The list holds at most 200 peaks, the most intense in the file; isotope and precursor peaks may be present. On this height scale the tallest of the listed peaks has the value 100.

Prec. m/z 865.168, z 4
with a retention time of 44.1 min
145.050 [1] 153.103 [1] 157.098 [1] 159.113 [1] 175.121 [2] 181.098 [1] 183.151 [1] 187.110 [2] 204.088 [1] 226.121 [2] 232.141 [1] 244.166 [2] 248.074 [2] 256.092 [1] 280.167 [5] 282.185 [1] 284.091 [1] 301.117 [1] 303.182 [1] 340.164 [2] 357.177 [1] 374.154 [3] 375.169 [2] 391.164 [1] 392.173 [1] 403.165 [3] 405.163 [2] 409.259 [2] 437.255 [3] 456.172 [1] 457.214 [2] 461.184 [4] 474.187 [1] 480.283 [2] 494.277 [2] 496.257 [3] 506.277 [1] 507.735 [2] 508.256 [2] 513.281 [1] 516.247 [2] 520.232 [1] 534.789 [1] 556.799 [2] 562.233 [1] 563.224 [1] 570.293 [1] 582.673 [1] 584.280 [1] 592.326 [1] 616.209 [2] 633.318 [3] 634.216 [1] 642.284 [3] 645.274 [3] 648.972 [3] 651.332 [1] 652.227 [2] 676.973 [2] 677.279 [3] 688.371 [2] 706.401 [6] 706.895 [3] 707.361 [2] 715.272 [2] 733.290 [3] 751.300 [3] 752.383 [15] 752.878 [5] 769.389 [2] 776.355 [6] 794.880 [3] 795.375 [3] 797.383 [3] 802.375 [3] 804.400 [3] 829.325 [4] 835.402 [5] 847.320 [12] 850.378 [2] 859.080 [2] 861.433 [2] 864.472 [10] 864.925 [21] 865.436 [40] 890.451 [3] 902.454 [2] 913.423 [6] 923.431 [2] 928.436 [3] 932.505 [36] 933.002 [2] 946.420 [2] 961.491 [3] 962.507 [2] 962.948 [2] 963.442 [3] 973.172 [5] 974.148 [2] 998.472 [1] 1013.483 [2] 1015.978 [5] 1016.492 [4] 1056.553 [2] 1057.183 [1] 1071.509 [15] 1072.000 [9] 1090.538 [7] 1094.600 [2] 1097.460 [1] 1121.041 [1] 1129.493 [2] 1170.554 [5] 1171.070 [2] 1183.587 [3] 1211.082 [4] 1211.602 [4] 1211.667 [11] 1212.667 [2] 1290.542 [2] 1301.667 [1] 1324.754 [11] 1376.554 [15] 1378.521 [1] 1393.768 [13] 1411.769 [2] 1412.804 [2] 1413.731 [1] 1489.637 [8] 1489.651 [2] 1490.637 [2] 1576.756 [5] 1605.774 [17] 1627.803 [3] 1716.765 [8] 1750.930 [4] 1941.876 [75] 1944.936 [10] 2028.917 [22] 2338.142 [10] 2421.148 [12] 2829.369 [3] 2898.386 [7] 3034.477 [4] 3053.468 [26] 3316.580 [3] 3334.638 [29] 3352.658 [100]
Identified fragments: none
Candidates: unknown
Neutral mass: 3456.643 Da

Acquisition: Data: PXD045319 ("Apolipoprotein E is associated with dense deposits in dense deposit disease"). Origin (species): Homo sapiens. Conditions of this sample: material: laser-microdissected glomeruli (FFPE kidney biopsy); clinical group: C3 glomerulonephritis. Protein cleavage by trypsin.